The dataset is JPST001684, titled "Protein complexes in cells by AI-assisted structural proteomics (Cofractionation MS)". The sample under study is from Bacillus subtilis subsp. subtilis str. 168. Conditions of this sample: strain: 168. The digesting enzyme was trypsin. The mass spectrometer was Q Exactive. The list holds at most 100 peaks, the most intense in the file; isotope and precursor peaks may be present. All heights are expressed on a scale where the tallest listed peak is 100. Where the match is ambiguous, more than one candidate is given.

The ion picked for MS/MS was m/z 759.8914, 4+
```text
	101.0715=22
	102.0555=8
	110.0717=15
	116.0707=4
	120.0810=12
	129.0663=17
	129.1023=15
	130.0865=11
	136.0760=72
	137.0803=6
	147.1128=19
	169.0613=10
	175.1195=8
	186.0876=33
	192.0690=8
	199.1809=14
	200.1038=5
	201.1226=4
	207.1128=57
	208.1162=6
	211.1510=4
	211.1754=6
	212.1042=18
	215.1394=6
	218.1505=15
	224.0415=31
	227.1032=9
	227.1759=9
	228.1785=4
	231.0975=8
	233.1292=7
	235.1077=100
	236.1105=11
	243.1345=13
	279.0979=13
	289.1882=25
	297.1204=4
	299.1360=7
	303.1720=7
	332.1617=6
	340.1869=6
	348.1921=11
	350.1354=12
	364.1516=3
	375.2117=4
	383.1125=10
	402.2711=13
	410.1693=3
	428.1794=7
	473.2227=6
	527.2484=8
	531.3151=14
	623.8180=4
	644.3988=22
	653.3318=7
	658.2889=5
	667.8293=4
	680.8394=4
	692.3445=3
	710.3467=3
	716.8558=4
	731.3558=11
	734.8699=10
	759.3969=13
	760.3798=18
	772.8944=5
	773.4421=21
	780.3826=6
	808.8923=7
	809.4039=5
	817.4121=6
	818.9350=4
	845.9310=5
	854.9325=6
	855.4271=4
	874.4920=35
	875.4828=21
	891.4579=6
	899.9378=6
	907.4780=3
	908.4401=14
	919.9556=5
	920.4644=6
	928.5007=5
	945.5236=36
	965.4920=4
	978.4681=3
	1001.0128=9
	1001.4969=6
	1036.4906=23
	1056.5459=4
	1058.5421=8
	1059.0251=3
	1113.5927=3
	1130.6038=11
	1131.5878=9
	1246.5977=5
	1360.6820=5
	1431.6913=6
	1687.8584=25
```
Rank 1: YALPNSEVMIHQPLGGAQGQATEIEIAAK 0.99
Elemental formula: C133H214N36O43S | Monoisotopic mass: 3035.5386 Da | Precursor mass error: -0.7 ppm | Share of listed intensity explained: 61% | Source protein: ATP-dependent Clp protease proteolytic subunit (clpP, P80244) | Observed mass: 3035.536 Da | Residues the ladder does not order: Y1-A2, P4-E7, V8-Q12, P13-Q18, G19-Q20
Interpreted peaks:
101.0715,immonium Q
102.0555,immonium E
110.0717,immonium H
129.0663,int. GA
129.1023,y1-H2O
130.0865,y1-NH3
136.0760,immonium Y
137.0803,immonium Y iso1
147.1128,y1
186.0876,int. QG
200.1038,int. AQ
201.1226,y2-NH3
207.1128,a2
208.1162,a2 iso1
212.1042,int. PN
215.1394,int. EI-CO
218.1505,y2
231.0975,int. TE
235.1077,b2
236.1105,b2 iso1
243.1345,int. EI
289.1882,y3
299.1360,int. PNS
348.1921,b3
402.2711,y4
428.1794,int. PNSE
473.2227,int. TEIE
527.2484,int. PNSEV
531.3151,y5
644.3988,y6
658.2889,int. PNSEVM
692.3445,b12^2
773.4421,y7
817.4121,b15-NH3^2
818.9350,y17-NH3^2
874.4920,y8
928.5007,y9-NH3
945.5236,y9
1056.5459,y10-NH3
1113.5927,y11-NH3
1130.6038,y11
1131.5878,y22^2